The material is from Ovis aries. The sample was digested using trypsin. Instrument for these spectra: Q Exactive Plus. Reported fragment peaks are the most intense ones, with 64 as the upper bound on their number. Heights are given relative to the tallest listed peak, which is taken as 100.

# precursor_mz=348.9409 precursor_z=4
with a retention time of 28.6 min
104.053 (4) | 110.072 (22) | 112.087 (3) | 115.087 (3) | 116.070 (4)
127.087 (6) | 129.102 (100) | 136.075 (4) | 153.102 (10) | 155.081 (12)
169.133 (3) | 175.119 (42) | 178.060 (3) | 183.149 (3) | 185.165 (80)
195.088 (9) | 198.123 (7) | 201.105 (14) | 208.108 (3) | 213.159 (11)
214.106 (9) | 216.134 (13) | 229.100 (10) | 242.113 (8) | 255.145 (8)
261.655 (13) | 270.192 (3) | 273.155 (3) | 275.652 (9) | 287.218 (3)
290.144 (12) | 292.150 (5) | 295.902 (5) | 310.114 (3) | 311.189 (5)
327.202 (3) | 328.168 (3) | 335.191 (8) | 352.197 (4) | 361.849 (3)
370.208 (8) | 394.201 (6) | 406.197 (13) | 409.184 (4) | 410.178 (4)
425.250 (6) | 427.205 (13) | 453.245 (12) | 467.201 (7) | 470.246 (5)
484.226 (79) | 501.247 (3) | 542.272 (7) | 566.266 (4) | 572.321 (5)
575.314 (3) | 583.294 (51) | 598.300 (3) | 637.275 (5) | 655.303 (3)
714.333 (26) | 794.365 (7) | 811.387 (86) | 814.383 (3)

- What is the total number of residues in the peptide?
  13 residues in total.

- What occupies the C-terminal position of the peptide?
  R = arginine.

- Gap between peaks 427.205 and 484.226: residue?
  Gap of 57.021 observed, consistent with residue mass 57.021 for glycine (G).

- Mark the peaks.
  104.053 is immonium M | 110.072 is immonium H | 112.087 is immonium R-NH3 | 127.087 is internal-PG-CO | 155.081 is internal-PG | 175.119 is y1 | 185.165 is a2 | 195.088 is internal-GH | 198.123 is internal-SK-H2O | 201.105 is internal-PM-CO | 213.159 is b2 | 214.106 is y3²⁺ | 216.134 is internal-SK | 229.100 is internal-PM | 242.113 is internal-PGS | 255.145 is internal-GSK-H2O | 273.155 is internal-GSK | 290.144 is y2 | 292.150 is y5²⁺ | 295.902 is y11⁴⁺ | 310.114 is internal-GHD | 328.168 is internal-PMV | 361.849 is y10³⁺ | 370.208 is internal-PGSK | 394.201 is y11³⁺ | 406.197 is y7²⁺ | 409.184 is internal-VGHD | 410.178 is y3-NH3 | 427.205 is y3 | 467.201 is y4-NH3 | 470.246 is y8²⁺ | 484.226 is y4 | 542.272 is y10²⁺ | 566.266 is y5-NH3 | 583.294 is y5 | 598.300 is internal-PGSKPM | 637.275 is internal-PMVGHD | 714.333 is y6 | 794.365 is y7-NH3 | 811.387 is y7

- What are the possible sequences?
  VIPGSKPMVGHDR
Est. probability: 0.99